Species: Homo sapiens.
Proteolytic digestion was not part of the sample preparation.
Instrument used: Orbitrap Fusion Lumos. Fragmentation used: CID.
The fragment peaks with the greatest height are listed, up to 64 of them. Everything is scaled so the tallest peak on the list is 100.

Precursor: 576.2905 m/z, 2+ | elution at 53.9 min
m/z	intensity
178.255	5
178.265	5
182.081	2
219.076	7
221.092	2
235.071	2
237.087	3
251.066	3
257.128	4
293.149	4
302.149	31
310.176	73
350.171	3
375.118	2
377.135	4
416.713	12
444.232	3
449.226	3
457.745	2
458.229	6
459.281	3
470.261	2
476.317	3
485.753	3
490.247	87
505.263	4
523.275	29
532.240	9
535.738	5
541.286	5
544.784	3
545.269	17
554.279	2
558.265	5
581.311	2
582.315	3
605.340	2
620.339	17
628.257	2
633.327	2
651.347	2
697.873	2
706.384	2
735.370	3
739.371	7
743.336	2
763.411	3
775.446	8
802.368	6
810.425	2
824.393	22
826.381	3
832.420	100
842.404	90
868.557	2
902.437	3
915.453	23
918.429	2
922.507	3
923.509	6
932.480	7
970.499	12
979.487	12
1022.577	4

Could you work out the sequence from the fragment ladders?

The precursor ion (m/z 576.2905, charge 2+) has a neutral mass of 1150.566 Da.

The y ladder begins at 19.018 (water plus a proton) and is read from the C-terminus:
y1 182.081: +163.063 = Y
y2 310.176: +128.095 = K
y? 620.339: +310.163 = a gap that this step does not resolve
y? 735.370: +115.031 = D
y? 832.420: +97.050 = P
y? 979.487: +147.067 = F
From the last y ion up to MH+: 172.09 = maybe A + T; order not shown

b ladder, read from the N-terminal end, beginning with a proton (1.007):
b? 532.240: +531.233 = a gap that this step does not resolve
b? 743.336: +211.096 = maybe N + P; order not shown
b? 842.404: +99.068 = V
b? 970.499: +128.095 = K
End of the b ladder to MH+ - H2O: 163.06 = Y

So far the sequence reads [172.09]FPD[211.096]VKY, with masses in place of the unread parts.

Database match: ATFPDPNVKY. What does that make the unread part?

172.09 = AT (calculated 172.085)
211.096 = PN (calculated 211.096)
The peptide's calculated mass is 1150.566 Da.

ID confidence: very high
Assignments: 182.081 is y1; 293.149 is y2-NH3; 302.149 is b3-H2O; 310.176 is y2; 416.713 is y7 2+; 485.753 is b9 2+; 490.247 is y8 2+; 532.240 is b5; 620.339 is y5; 651.347 is internal PDPNVK; 735.370 is y6; 743.336 is b7; 824.393 is b8-H2O; 832.420 is y7; 842.404 is b8; 970.499 is b9; 979.487 is y8